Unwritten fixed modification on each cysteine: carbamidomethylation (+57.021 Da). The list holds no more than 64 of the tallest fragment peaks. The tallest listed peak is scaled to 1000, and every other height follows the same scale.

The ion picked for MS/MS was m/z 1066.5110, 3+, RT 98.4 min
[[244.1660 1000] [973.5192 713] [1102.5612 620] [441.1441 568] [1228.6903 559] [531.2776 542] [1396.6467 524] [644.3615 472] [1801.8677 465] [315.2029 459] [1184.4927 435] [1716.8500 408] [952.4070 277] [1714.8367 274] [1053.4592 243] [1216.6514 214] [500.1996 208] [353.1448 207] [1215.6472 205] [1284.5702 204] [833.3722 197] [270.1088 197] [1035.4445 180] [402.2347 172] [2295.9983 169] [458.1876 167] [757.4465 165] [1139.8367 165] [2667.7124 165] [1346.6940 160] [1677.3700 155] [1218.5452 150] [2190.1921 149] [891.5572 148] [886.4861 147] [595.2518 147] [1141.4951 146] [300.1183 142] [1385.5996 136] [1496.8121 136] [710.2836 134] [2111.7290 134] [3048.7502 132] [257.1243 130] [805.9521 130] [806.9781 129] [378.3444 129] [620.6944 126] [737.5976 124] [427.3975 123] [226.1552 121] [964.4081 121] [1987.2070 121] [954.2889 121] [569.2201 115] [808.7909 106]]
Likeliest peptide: GYKMDDLETMVISPDGTELESEIIESAPK 0.99
Mods: none
Chemical formula: C137H221N31O52S2
Monoisotopic mass: 3196.5043 Da
Precursor mass error: +2.1 ppm
Intensity explained: 58%
Order taken from the database: G1-D5, L7-E8, V11-I12, P14-E18, P28-K29
Assigned peaks: 244.1660 is y2 | 315.2029 is y3 | 402.2347 is y4 | 531.2776 is y5 | 644.3615 is y6 | 757.4465 is y7 | 886.4861 is y8 | 973.5192 is y9 | 1102.5612 is y10 | 1215.6472 is y11 | 1714.8367 is y16 | 1801.8677 is y17 | 595.2518 is b5 | 710.2836 is b6 | 952.4070 is b8 | 1053.4592 is b9 | 1184.4927 is b10 | 1396.6467 is b12 | 226.1552 is y2-H2O | 1035.4445 is b9-H2O | 270.1088 is internal-PDG | 300.1183 is internal-SPD | 500.1996 is internal-PDGTE | 1216.6514 is y11 iso1

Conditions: Proteins were subjected to digestion with trypsin. The peptides were measured on Q Exactive.